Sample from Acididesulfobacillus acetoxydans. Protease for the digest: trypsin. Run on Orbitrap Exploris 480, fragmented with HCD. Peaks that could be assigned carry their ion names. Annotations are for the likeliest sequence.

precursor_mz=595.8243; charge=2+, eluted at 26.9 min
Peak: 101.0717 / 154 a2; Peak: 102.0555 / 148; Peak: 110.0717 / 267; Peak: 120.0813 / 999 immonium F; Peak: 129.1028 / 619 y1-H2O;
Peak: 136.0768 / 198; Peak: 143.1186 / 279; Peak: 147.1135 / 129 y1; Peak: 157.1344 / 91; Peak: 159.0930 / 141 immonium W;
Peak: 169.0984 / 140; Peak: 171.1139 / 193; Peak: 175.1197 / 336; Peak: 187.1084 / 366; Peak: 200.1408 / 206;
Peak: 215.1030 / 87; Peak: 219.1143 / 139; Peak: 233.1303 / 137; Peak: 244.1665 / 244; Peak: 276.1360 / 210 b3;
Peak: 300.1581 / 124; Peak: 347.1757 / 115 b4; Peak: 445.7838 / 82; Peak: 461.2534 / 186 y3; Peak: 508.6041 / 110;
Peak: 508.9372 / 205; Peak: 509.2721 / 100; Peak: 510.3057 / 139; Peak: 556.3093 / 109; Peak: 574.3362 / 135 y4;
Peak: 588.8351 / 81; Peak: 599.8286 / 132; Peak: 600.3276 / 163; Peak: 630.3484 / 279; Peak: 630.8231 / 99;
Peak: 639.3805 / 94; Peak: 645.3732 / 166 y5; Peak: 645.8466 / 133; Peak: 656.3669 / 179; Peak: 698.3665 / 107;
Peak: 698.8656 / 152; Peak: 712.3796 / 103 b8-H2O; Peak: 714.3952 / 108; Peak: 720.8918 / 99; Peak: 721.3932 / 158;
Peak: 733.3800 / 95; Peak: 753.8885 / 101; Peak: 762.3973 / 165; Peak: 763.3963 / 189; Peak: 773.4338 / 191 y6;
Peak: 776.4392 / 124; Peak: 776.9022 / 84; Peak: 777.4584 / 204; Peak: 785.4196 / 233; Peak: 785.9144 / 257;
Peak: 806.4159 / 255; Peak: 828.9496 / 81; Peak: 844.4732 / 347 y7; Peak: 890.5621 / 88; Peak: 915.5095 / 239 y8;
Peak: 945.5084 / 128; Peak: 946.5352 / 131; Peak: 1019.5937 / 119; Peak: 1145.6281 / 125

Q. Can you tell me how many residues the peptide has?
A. 11 amino acid residues.

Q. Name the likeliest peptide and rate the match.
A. GAFAAQALWQK (confidence 99%)

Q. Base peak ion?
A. It is immonium F at m/z 120.0813: the immonium ion of phenylalanine.

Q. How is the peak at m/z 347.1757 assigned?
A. Ion b4 is the peak at m/z 347.1757: the first 4 residues (GAFA), charge 1+.

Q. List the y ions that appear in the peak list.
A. y1, y3, y4, y5, y6, y7 and y8.

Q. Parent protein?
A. 1-acylglycerophosphocholine O-acyltransferase (DEACI_0621, A0A8S0XB35), residues 193 to 203.